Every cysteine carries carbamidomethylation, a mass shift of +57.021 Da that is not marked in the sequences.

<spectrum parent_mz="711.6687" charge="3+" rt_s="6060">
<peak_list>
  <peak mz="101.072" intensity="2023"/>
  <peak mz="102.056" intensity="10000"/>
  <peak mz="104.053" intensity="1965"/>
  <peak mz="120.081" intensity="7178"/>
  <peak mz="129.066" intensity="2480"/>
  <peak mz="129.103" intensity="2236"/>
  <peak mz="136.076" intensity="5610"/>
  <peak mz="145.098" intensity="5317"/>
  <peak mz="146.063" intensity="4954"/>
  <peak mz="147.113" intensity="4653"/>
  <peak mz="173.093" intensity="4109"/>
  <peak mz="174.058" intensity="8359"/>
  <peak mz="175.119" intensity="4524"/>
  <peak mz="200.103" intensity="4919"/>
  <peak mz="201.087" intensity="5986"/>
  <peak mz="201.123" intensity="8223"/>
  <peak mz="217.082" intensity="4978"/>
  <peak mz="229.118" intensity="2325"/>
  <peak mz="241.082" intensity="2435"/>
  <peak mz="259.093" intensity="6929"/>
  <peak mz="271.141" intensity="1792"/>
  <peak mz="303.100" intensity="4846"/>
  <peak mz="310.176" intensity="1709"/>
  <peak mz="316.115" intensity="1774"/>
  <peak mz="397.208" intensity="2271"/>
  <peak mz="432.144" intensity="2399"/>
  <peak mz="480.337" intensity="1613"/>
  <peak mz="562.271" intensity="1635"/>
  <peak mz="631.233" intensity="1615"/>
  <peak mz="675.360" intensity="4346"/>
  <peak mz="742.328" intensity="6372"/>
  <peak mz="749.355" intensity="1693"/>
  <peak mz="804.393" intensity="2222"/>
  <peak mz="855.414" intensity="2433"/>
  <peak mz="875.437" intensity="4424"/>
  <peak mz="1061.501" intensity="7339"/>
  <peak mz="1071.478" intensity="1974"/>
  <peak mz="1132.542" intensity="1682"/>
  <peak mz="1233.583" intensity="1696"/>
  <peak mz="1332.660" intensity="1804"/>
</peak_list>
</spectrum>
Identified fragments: y1 +R = 175.119 | y4 +NWS = 562.271 | y5 +L = 675.360 | y6 +E = 804.393 | y7 +A = 875.437 | y9 +GE = 1061.501 | y10 +A = 1132.542 | y11 +T = 1233.583 | y12 +V = 1332.660 | b1 +[Acetyl]-M = 174.058 | b2 +E = 303.100 | b3 +E = 432.144 | b6 +AGA = 631.233 | a1 = 146.063 | internal AGA = 200.103 | internal AGAA = 271.141 | imm. E = 102.056 | imm. M = 104.053
Ranking:
1. [Acetyl]-MEEAGAAVVTAGEAELNWSR	very strong, 99%
Monoisotopic mass: 2131.9844 Da
Explained intensity: 46%
Backbone bonds with an ion: 13 of 19
Neutral mass: 2131.984 Da

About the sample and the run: The analysed material came from Homo sapiens. Enzyme used for proteolysis: trypsin. These are HCD spectra.